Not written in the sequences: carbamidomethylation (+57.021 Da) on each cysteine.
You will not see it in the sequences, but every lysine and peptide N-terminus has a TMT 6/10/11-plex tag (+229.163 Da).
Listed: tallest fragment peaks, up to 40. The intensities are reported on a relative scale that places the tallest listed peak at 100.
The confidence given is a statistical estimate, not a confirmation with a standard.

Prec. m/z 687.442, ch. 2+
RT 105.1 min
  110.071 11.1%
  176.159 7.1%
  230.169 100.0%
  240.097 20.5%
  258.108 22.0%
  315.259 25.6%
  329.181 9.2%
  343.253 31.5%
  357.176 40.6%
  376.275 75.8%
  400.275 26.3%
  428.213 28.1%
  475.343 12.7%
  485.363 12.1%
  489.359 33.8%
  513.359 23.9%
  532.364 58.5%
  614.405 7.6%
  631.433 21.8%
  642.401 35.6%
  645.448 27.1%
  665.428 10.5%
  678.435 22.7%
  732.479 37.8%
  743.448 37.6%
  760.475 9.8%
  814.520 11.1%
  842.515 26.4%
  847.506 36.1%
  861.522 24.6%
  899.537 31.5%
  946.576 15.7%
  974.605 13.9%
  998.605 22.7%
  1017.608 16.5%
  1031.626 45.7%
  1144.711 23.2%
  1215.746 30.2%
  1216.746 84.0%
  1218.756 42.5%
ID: LGLETVGVK
ID confidence: secure, 99%
Close rivals: none found
Modified residues: only the fixed ones; Theoretical neutral mass: 1372.8695 Da; Share of listed intensity explained: 60%; Cleavages seen: 8 of 8; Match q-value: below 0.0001; Taxon: Felis catus
Ion assignments: 230.169 (intact tag); 315.259 (a1); 343.253 (b1); 376.275 (y1); 400.275 (b2); 475.343 (y2); 485.363 (a3); 513.359 (b3); 532.364 (y3); 614.405 (y4-NH3); 631.433 (y4); 642.401 (b4); 678.435 (precursor-H2O++); 732.479 (y5); 743.448 (b5); 814.520 (a6); 842.515 (b6); 861.522 (y6); 899.537 (b7); 974.605 (y7); 998.605 (b8); 1031.626 (y8)

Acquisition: Taxon: Felis catus. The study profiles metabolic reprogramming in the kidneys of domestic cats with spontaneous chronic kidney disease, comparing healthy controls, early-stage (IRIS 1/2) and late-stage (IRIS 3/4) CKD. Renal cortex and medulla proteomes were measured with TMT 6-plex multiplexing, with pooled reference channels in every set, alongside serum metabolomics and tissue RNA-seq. The sample: material: kidney cortex. Enzyme used for proteolysis: trypsin. Mass spectrometer: Orbitrap Fusion Lumos.